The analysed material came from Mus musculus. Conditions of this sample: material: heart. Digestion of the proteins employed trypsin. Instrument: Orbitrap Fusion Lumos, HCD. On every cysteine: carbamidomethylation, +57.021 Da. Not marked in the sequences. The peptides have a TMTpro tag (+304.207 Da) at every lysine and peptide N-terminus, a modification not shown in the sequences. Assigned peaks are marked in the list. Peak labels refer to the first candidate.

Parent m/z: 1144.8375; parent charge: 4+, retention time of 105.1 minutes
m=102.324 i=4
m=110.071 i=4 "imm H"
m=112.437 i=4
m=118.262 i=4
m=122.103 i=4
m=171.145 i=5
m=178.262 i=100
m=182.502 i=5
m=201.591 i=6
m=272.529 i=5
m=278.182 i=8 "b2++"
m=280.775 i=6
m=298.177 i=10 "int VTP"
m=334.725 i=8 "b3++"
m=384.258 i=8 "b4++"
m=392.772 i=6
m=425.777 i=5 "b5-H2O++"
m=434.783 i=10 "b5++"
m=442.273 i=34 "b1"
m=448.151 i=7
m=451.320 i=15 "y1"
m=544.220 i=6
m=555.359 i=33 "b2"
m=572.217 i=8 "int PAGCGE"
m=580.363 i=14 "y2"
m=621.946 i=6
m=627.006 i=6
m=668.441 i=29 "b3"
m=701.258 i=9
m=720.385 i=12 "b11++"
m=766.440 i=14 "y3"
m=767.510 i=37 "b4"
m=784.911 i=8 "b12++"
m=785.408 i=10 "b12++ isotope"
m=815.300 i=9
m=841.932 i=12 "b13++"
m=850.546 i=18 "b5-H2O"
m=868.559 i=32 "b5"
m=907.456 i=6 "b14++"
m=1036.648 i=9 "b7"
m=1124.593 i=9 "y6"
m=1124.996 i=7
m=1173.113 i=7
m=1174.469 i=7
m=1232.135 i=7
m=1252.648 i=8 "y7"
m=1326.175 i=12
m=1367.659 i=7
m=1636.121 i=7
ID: HLIVTPAGCGEQ[Deamidated]NMIGMTPTVIAVHYLDQTEQWEK (low) / HLIVTPAGCGEQN[Deamidated]MIGMTPTVIAVHYLDQTEQWEK (very low)
The site of the modification is ambiguous.
Protein: Complement C3 (C3, P01027) | Residues: 1002-1036 | Organism: Mus musculus | Neutral mass: 4575.321 Da